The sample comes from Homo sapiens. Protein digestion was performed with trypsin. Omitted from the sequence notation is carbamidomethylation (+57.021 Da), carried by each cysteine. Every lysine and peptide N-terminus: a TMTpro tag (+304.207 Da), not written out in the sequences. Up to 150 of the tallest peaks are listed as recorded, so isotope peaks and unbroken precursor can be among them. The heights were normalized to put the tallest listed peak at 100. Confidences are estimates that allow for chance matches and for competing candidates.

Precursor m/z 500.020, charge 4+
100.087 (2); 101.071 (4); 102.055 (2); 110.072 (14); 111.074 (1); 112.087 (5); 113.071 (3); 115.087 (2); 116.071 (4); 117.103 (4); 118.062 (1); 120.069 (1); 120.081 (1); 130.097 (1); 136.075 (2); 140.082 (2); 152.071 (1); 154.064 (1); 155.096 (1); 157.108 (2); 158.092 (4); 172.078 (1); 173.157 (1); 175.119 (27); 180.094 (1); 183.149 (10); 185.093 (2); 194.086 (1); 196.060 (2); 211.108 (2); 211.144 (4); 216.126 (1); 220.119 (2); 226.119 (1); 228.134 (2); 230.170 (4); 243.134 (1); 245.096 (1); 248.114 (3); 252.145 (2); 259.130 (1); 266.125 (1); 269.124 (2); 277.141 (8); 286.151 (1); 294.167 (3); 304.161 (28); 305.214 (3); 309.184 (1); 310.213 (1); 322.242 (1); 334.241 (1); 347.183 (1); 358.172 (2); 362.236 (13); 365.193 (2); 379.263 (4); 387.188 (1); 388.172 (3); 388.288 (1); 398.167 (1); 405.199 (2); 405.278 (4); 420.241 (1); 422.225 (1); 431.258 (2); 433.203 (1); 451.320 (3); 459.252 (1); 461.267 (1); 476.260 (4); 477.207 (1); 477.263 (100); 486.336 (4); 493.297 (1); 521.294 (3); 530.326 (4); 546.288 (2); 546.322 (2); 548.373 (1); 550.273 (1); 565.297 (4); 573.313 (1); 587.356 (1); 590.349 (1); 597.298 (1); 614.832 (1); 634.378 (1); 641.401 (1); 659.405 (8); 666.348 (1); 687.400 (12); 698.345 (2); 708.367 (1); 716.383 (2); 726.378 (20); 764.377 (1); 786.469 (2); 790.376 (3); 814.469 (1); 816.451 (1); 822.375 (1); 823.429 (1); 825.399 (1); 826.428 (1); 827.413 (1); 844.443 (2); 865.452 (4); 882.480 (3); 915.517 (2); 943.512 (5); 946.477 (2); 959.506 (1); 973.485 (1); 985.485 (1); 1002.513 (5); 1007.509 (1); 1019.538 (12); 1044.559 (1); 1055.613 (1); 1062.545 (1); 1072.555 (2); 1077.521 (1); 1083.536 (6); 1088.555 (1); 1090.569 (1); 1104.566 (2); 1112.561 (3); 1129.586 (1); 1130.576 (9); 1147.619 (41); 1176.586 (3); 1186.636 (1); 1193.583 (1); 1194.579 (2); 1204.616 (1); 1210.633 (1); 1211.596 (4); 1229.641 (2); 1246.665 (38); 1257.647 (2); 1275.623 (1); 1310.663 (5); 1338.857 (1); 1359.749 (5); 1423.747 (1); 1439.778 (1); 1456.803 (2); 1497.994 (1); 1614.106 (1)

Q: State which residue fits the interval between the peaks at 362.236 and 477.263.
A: The separation is 115.027, consistent with aspartate (D) at residue mass 115.027.

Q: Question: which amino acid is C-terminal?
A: Arginine (R)

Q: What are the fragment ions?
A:
101.071	Imm-Q
102.055	Imm-E
110.072	Imm-H
111.074	Imm-H isotope
112.087	Imm-R-17
157.108	y1-18
158.092	y1-17
175.119	y1
183.149	int(PI-28)
211.144	int(PI)
228.134	int(VQ)
243.134	int(LE)
245.096	int(PM[+15.9949])
266.125	int(QH)
286.151	y2-18
294.167	int(HR)
304.161	y2
305.214	tag ion
310.213	int(PIV)
334.241	a1
362.236	b1
365.193	int(VQH)
422.225	int(QHR)
433.203	y3
459.252	b2-18
477.263	b2
521.294	int(VQHR)
546.288	y4
546.322	a3
597.298	y9-18^2
659.405	a4
687.400	b4
726.378	y6-64
786.469	b5
790.376	y6
882.480	y7-64
946.477	y7
1019.538	y8-64
1083.536	y8
1193.583	y9-18
1194.579	y9-17
1211.596	y9
1246.665	y10-64
1310.663	y10
1359.749	y11-64
1423.747	y11
1456.803	y12-64

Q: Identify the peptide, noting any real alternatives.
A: GDPIVQHRPM[+15.9949]LEER
Conf.: 99%